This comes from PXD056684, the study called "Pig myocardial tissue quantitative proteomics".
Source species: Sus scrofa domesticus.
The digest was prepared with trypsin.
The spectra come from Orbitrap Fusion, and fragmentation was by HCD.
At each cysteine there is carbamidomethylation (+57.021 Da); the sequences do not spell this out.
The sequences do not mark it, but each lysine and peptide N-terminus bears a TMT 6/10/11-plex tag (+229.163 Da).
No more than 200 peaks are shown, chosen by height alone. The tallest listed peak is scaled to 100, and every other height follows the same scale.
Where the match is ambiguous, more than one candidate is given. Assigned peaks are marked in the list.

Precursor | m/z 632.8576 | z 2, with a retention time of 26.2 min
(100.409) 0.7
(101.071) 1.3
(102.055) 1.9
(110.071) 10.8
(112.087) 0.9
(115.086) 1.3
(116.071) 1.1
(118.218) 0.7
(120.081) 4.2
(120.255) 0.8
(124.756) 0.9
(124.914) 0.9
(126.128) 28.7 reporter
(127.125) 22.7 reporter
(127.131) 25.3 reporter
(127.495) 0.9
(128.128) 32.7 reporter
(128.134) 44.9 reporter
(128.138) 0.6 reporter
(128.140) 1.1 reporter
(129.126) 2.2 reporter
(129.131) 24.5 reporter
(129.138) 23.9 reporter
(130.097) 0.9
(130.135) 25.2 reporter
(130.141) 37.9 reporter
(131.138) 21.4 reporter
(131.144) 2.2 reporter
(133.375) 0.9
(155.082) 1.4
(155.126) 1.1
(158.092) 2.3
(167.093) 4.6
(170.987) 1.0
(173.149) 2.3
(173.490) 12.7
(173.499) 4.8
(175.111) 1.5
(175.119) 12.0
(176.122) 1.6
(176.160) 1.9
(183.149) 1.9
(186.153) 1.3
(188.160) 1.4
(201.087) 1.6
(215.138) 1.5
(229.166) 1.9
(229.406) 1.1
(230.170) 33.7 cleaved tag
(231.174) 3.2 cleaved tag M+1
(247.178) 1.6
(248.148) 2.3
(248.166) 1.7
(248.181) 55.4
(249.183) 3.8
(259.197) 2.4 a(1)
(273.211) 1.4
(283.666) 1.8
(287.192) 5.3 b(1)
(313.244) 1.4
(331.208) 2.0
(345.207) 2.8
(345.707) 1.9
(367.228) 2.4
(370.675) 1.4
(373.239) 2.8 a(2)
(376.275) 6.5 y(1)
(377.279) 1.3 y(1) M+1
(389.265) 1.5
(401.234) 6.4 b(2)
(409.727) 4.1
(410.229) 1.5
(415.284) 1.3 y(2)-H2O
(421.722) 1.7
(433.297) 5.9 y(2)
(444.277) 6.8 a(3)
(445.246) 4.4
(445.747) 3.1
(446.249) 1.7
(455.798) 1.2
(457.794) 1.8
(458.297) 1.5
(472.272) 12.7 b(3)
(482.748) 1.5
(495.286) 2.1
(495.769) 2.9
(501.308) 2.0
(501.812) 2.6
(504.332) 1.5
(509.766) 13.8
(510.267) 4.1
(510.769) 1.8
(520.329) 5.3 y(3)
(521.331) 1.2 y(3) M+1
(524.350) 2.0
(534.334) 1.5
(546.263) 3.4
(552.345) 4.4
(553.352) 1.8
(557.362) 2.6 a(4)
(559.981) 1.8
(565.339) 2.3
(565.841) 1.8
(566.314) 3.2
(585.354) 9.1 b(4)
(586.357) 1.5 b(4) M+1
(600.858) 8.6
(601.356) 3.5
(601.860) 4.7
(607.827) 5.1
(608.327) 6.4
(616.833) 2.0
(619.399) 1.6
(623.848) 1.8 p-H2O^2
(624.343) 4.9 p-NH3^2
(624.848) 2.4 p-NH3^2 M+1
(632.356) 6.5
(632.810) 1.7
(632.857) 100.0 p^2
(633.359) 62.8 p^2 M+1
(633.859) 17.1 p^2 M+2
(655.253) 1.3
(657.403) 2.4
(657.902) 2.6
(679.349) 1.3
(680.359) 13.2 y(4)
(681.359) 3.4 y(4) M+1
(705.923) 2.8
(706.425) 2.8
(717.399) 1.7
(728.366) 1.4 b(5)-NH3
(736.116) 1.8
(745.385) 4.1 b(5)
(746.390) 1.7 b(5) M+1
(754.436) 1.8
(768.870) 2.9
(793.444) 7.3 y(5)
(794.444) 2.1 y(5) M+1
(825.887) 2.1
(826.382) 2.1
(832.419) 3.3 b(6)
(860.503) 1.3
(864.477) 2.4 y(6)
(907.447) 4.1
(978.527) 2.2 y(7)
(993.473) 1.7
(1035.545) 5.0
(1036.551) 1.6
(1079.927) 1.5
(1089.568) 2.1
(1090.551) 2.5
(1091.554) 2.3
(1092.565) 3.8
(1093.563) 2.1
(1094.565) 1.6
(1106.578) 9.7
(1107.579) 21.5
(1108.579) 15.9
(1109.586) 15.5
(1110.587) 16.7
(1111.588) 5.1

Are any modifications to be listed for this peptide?
No modifications to list.

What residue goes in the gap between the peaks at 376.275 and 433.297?
The separation is 57.022, consistent with glycine (G) at residue mass 57.021.

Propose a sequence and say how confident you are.
GNAICSGK
Match confidence: 0.99